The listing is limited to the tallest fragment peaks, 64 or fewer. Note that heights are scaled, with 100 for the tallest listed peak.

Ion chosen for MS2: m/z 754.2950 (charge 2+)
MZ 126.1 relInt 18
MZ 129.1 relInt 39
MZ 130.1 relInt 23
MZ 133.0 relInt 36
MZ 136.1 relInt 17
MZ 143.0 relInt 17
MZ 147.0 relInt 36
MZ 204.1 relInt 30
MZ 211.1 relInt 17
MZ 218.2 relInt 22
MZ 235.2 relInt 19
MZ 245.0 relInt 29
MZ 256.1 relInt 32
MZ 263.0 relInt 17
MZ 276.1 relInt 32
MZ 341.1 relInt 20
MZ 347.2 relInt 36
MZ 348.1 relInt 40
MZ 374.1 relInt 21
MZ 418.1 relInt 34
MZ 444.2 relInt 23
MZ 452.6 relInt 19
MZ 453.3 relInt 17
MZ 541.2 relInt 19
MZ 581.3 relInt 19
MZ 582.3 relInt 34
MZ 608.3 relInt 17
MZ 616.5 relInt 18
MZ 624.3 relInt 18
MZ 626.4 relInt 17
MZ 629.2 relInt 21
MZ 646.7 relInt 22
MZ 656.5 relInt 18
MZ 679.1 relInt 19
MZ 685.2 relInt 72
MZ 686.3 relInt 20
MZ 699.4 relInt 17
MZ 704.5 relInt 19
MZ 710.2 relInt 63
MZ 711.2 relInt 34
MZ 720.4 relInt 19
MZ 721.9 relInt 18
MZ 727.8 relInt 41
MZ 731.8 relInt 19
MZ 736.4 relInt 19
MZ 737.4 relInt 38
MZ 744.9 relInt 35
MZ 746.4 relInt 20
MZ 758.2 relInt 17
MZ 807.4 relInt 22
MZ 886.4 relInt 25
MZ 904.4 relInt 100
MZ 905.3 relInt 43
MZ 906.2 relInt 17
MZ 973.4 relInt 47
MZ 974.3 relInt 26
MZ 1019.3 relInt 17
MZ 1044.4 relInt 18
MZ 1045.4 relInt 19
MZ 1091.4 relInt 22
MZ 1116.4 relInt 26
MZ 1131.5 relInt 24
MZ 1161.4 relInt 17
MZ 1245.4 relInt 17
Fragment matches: y1-H2O+ at 129.1, imm. Y at 136.1, y1+ at 147.0, y2+ at 204.1, y5+ at 624.3, y7+ at 886.4, y8+ at 973.4, y8+ isotope at 974.3, a9+ at 1019.3, y9+ at 1044.4, y10+ at 1131.5
Top candidate: ESC[Carbamidomethyl]SASMMYQEGK (prob. 99%)
PTMs: carbamidomethylation on C3 | Elemental formula: C59H94N16O24S3 | Monoisotopic mass: 1506.5789 Da | Precursor error: -2.3 ppm | Protein match: Antithrombin-III (SERPINC1, P01008) | Residues: 277-289 | Precursor neutral mass: 1506.575 Da | Termini: one end was not made by the enzyme | Order not fixed by the main ion series: E1-C3, Y9-E11

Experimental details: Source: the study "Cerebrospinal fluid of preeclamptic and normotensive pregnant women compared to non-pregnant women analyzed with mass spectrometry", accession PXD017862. The biological source of the sample is Homo sapiens. Recorded for this sample: material: cerebrospinal fluid; clinical group: non-pregnant. Enzymatic digestion was performed using trypsin. Mass spectrometer: Orbitrap Fusion Lumos. Fragmentation method: HCD. Fragment tolerance: 0.5 m/z.